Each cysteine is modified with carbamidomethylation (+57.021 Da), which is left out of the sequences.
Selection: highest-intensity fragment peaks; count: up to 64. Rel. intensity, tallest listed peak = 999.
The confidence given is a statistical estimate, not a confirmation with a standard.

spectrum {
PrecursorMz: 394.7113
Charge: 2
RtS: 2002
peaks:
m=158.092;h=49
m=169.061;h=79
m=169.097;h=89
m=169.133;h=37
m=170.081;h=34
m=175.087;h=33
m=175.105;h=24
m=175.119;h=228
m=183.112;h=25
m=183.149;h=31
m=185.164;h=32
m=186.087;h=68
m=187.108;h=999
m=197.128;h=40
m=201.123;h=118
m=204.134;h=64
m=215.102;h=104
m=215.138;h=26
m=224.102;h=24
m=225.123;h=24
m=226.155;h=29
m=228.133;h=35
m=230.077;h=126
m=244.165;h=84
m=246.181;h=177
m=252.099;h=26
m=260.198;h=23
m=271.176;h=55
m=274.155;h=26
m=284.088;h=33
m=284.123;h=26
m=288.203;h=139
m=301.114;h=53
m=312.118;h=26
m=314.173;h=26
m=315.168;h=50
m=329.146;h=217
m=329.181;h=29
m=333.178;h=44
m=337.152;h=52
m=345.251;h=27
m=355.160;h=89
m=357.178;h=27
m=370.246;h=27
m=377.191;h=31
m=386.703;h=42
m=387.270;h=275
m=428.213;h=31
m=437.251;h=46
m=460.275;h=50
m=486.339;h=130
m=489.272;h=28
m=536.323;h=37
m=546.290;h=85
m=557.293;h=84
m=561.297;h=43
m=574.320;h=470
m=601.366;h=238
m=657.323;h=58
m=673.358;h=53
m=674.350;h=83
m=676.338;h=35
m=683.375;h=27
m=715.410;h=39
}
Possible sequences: {"DVNDVVK": "75%"}
Peaks accounted for: 187.108 a2, 215.102 b2, 246.181 y2, 312.118 b3-NH3, 314.173 int. DVV, 329.146 b3, 345.251 y3, 428.213 int. VNDV, 460.275 y4, 557.293 y5-NH3, 574.320 y5

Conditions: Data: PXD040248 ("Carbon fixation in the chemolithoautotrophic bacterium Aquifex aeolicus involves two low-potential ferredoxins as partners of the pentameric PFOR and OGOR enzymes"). This sample is of Aquifex aeolicus origin. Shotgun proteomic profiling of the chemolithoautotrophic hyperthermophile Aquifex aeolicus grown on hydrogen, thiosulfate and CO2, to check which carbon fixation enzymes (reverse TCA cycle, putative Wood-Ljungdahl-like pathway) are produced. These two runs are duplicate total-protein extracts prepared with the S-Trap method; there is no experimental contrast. Recorded for this sample: strain: VF5; material: cells; medium: SME mineral medium with thiosulfate under H2/CO2; time: late exponential phase; extract: total protein extract (5% SDS), S-Trap digestion. The proteins were cleaved with trypsin. The measurements used Q Exactive as the mass spectrometer and HCD for fragmentation.